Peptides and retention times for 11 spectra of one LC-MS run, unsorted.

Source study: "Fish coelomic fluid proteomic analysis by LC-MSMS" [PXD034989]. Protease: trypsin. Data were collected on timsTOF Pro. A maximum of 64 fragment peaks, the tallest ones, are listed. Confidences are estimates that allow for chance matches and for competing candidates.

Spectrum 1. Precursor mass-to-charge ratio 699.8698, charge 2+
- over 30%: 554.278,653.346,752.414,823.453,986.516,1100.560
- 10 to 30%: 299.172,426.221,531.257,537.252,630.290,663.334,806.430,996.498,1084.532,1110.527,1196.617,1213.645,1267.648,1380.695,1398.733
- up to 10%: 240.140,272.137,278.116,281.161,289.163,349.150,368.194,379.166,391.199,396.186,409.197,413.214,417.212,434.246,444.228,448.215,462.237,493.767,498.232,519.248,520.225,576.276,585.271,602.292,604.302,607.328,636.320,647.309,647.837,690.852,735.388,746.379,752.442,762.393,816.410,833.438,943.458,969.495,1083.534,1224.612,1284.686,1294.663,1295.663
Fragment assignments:
y2-NH3 272.137
int. NY 278.116
b3-H2O 281.161
y2 289.163
b3 299.172
int. NYA 349.150
y6-NH3++ 368.194
int. LNY 391.199
b4-NH3 396.186
y3-NH3 409.197
b4 413.214
y3 426.221
int. NYAV 448.215
int. ALNY 462.237
y8++ 493.767
y4-NH3 537.252
y4 554.278
b5 576.276
b11-NH3++ 604.302
y10++ 607.328
b6-NH3 630.290
y5-NH3 636.320
b6 647.309
y5 653.346
precursor-H2O++ 690.852
y6-NH3 735.388
b7 746.379
y6 752.414
y7-NH3 806.430
y7 823.453
y8-NH3 969.495
y8 986.516
y9-NH3 1083.534
y9 1100.560
y10-NH3 1196.617
y10 1213.645
b11 1224.612
y11-NH3 1267.648
y11 1284.686
Candidate: NALNYAVVQHNR
Assignment confidence: 99%
Alternative assignments: n/a
tR = 24.6 min

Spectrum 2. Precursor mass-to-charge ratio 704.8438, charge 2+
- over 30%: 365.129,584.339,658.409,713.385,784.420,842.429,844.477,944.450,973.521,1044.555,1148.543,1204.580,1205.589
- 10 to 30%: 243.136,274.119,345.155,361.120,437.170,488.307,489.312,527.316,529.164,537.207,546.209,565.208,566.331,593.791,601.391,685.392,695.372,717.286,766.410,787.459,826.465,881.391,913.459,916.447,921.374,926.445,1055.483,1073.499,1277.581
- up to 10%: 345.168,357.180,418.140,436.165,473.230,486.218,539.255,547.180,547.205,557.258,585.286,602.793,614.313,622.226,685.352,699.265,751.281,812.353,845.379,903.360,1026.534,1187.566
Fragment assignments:
y2-H2O 243.136
int. C(cam)AE 361.120
b3 365.129
int. C(cam)AEG 418.140
b4 436.165
y4 488.307
b5-H2O 547.205
b5 565.208
y11-H2O++ 593.791
y5 601.391
y11++ 602.793
b6 622.226
y6 658.409
b7 751.281
y7 787.459
y8-H2O 826.465
y8 844.477
b9-H2O 903.360
b9 921.374
y9 973.521
y10-H2O 1026.534
y10 1044.555
b11 1148.543
y11-NH3 1187.566
y11 1204.580
y11 isotope 1205.589
b12 1277.581
Candidate: GFC(cam)AEGEGLKVEI
Assignment confidence: 99%
Alternative assignments: n/a
tR = 66.3 min

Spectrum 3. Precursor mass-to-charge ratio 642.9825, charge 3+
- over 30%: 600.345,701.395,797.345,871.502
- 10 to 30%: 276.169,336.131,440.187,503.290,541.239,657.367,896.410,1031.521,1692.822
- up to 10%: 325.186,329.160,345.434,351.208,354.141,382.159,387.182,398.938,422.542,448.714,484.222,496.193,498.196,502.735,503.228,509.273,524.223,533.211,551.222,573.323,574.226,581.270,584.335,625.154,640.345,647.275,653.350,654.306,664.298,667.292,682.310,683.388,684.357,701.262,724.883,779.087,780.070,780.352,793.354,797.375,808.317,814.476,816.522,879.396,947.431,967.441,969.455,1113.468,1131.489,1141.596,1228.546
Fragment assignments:
y2 276.169
int. PLN 325.186
b3-H2O 336.131
y6++ 351.208
b3 354.141
int. SHSQ 440.187
b8++ 448.714
y4 503.290
b5-H2O 551.222
y5 600.345
b12++ 664.298
b6 682.310
y6-H2O 683.388
y6-NH3 684.357
y6 701.395
b7 797.345
y7 814.476
y8 871.502
b8-NH3 879.396
b8 896.410
y9 1031.521
b10 1113.468
y15-H2O 1692.822
Candidate: ESHSQLDVC(cam)GITPLNTR
Assignment confidence: 99%
Alternative assignments: n/a
tR = 52.3 min

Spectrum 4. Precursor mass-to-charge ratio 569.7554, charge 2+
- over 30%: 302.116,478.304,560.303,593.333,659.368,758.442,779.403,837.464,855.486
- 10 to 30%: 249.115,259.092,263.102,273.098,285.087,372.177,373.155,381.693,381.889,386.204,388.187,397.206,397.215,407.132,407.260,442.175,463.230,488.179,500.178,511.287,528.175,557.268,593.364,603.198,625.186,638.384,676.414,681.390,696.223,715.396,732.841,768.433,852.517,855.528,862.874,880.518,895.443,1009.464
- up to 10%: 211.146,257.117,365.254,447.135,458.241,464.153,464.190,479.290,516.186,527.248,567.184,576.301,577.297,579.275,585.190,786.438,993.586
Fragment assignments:
y6-NH3++ 381.693
y3 407.260
y4 478.304
b4-H2O 528.175
y5-NH3 576.301
y5 593.333
y6 779.403
y8 1009.464
Candidate: EDDWDALFK
Assignment confidence: 99%
Alternative assignments: n/a
tR = 72.9 min

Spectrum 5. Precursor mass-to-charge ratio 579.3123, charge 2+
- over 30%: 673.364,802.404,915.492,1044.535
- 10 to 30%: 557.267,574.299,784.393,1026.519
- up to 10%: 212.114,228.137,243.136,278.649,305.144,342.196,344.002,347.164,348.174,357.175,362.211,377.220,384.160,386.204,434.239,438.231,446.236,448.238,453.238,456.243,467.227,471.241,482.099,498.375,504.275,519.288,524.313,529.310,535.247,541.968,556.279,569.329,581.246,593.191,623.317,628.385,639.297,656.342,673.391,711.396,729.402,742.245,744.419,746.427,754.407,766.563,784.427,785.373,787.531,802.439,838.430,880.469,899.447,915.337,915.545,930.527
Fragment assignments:
int. VQ 228.137
b2 243.136
y5-H2O++ 278.649
y3 347.164
int. EVQ 357.175
y4 446.236
int. EVQV 456.243
y5-H2O 556.279
y5-NH3 557.267
y5 574.299
y6-NH3 656.342
y6 673.364
y7-H2O 784.393
y7-NH3 785.373
y7 802.404
y8 915.492
y9-H2O 1026.519
y9 1044.535
Candidate: IEIEVQVGDR
Assignment confidence: 99%
Alternative assignments: n/a
tR = 48.4 min

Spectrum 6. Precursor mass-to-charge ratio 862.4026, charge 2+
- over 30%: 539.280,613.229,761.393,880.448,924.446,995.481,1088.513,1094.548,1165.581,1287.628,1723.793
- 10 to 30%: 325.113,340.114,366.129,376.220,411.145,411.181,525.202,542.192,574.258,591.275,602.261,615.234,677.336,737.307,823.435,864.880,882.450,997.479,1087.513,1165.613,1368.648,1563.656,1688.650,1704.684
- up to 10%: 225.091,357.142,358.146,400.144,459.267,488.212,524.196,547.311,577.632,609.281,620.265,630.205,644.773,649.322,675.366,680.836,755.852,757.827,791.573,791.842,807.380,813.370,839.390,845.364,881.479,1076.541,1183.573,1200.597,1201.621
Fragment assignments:
b3 366.129
y4 459.267
b5 524.196
y7 761.393
y8 924.446
y9 1087.513
y9 isotope 1088.513
y10-NH3 1183.573
y10 1200.597
y11 1287.628
precursor 1723.793
Candidate: YDSASIYYSQSVQGR
Assignment confidence: 99%
Alternative assignments: n/a
tR = 43.3 min

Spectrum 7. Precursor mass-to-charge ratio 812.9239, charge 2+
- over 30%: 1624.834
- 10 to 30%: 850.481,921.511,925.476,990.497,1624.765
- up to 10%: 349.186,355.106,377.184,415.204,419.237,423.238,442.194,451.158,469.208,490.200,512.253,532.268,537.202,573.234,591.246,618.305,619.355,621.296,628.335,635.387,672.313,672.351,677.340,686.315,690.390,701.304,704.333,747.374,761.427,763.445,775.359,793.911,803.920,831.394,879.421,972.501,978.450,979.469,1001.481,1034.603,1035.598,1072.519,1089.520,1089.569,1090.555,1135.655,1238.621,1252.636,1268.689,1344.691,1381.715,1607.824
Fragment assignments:
y3 423.238
b4 490.200
b5-H2O 573.234
b5 591.246
y5 635.387
b6-H2O 686.315
b6 704.333
a7 747.374
y6 763.445
b7 775.359
precursor-H2O++ 803.920
y7 850.481
y8 921.511
y9 1034.603
y9 isotope 1035.598
b10-NH3 1072.519
b10 1089.520
y10 1135.655
y12 1381.715
precursor 1624.834
Candidate: KDDMTLASQVLTFR
Assignment confidence: 99%
Alternative assignments: n/a
tR = 70.2 min

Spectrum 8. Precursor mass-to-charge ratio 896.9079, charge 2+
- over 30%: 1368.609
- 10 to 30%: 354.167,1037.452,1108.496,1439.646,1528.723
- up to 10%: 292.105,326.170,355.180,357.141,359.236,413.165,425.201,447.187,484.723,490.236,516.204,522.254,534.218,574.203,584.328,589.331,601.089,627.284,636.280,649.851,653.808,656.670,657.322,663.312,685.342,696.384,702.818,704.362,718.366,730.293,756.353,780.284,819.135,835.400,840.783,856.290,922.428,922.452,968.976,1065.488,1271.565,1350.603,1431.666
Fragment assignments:
a3 326.170
b3 354.167
y3 359.236
b4 425.201
int. PYAD 447.187
b5 522.254
int. PYADS 534.218
y5 589.331
y11-H2O++ 627.284
y11++ 636.280
y6 704.362
b7 756.353
y7 835.400
y8 922.428
y9 1037.452
y10 1108.496
y11 1271.565
y12-H2O 1350.603
y12 1368.609
y13 1439.646
Candidate: (pyro)-QELAPYADSMDTEALR
Assignment confidence: 99%
Alternative assignments: n/a
tR = 76.5 min

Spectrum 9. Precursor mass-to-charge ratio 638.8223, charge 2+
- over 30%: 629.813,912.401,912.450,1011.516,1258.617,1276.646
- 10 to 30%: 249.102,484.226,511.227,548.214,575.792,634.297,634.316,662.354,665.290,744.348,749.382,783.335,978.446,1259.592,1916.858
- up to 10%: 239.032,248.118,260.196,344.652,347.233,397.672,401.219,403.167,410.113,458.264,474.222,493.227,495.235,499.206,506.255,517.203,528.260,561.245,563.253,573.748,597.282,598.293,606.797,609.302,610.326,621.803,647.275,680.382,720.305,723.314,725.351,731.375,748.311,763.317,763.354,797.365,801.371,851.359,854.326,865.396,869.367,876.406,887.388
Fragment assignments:
b2-H2O 248.118
b2-NH3 249.102
y3 347.233
y4-H2O 458.264
y8++ 506.255
b4-NH3 511.227
b4 528.260
b5-H2O 597.282
precursor-H2O++ 629.813
y5 662.354
y6-H2O 731.375
y6 749.382
b6 801.371
b7-H2O 912.401
y7 912.450
y8 1011.516
Candidate: QHVYSWEVTK
Assignment confidence: 99%
Alternative assignments: n/a
tR = 27.1 min

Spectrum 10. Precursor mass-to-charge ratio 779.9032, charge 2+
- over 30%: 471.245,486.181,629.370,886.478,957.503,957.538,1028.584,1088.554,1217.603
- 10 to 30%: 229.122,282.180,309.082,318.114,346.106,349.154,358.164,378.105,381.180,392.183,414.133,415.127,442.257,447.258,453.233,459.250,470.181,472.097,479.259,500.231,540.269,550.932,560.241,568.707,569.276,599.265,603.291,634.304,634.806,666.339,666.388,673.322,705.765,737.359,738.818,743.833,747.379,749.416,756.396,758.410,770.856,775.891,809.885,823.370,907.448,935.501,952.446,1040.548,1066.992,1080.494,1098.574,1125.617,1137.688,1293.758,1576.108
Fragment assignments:
b2 229.122
b4-H2O 453.233
b4 471.245
y9++ 479.259
y6 629.370
b6 673.322
y7 758.410
y8 886.478
y9 957.503
y10 1088.554
y11 1217.603
Candidate: DLLEMAQEAAQAIR
Assignment confidence: 99%
Alternative assignments: n/a
tR = 94.8 min

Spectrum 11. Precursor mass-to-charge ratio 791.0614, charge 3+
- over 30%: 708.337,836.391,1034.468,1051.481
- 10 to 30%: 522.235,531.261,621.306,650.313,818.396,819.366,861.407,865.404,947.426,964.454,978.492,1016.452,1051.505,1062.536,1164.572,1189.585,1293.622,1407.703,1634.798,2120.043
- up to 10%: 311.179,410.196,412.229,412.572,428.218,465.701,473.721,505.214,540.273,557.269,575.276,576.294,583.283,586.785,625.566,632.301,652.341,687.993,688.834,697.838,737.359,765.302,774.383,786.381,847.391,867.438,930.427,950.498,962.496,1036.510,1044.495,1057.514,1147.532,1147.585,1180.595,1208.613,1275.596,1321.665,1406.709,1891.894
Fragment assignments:
b5-H2O 428.218
y8-H2O++ 473.721
y4-NH3 505.214
y4 522.235
y5 621.306
b7-H2O 632.301
b7 650.313
y12-NH3++ 688.834
y6 708.337
b8 737.359
y7-H2O 818.396
y7-NH3 819.366
y7 836.391
b9-H2O 847.391
b9 865.404
y8-NH3 947.426
a10 950.498
y8 964.454
b10 978.492
y9-NH3 1034.468
y9 1051.481
y19++ 1057.514
y10-NH3 1147.532
y10 1164.572
b12-H2O 1189.585
y11-NH3 1275.596
b14 1407.703
y14 1634.798
b20-H2O 2120.043
Candidate: TGVTSGFSQITQISQQSVC(cam)QSK
Assignment confidence: 99%
Alternative assignments: n/a
tR = 66.4 min